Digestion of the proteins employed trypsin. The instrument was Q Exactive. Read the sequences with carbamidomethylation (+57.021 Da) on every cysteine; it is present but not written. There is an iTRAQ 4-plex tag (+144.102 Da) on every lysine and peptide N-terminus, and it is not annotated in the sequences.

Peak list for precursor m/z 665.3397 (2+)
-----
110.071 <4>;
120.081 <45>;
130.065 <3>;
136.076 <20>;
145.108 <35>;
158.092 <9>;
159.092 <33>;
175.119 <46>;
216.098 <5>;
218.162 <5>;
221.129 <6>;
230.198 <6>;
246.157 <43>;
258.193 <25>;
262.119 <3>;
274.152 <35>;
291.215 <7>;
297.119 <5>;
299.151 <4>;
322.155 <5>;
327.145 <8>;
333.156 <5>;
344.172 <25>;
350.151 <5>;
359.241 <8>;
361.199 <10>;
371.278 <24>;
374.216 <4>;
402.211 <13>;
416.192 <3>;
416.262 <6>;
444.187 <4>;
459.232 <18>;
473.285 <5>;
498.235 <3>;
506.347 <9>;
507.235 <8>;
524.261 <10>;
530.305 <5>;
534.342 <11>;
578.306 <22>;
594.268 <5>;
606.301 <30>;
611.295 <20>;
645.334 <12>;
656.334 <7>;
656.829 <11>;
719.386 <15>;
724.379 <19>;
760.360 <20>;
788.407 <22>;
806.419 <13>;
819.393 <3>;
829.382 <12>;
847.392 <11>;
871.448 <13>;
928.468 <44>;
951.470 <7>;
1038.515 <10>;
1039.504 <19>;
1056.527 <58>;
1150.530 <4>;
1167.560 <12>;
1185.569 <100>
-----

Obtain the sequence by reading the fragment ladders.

The neutral mass is 1328.665 Da for the 2+ precursor at m/z 665.3397.

Stepping through the y ions from the C-terminus, beginning from water plus a proton (19.018):
y1 175.119: +156.101 = R
y2 361.199: +186.080 = W
y3 524.261: +163.062 = Y
y4 611.295: +87.034 = S
y5 724.379: +113.084 = L/I
y6 871.448: +147.069 = F
y7 928.468: +57.020 = G
y8 1056.527: +128.059 = Q
Whole peptide (MH+) minus the last y ion: 273.15 = E with the terminal +144.10

b series, read from the N-terminus, starting from a proton (1.007):
b1 274.152: +273.145 = E with the terminal +144.10
b2 402.211: +128.059 = Q
b3 459.232: +57.021 = G
b4 606.301: +147.069 = F
b5 719.386: +113.085 = L/I
b6 806.419: +87.033 = S
Last b ion to whole peptide (MH+, less water): 505.24 = residues not identified by this step

The matched sequence, EQGFLSYWR, has a theoretical mass of 1328.664 Da. The ladders do not distinguish L from I.

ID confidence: firm, 99%
Peak identities: 120.081 is imm F | 136.076 is imm Y | 145.108 is whole tag | 158.092 is y1-NH3 | 159.092 is imm W | 175.119 is y1 | 246.157 is a1 | 274.152 is b1 | 322.155 is YW-CO internal | 333.156 is QGF internal | 344.172 is y2-NH3 | 350.151 is YW internal | 361.199 is y2 | 374.216 is a2 | 402.211 is b2 | 459.232 is b3 | 507.235 is y3-NH3 | 524.261 is y3 | 578.306 is a4 | 594.268 is y4-NH3 | 606.301 is b4 | 611.295 is y4 | 656.334 is prec-H2O++ | 656.829 is prec-NH3++ | 719.386 is b5 | 724.379 is y5 | 788.407 is b6-H2O | 806.419 is b6 | 871.448 is y6 | 928.468 is y7 | 951.470 is b7-H2O | 1038.515 is y8-H2O | 1039.504 is y8-NH3 | 1056.527 is y8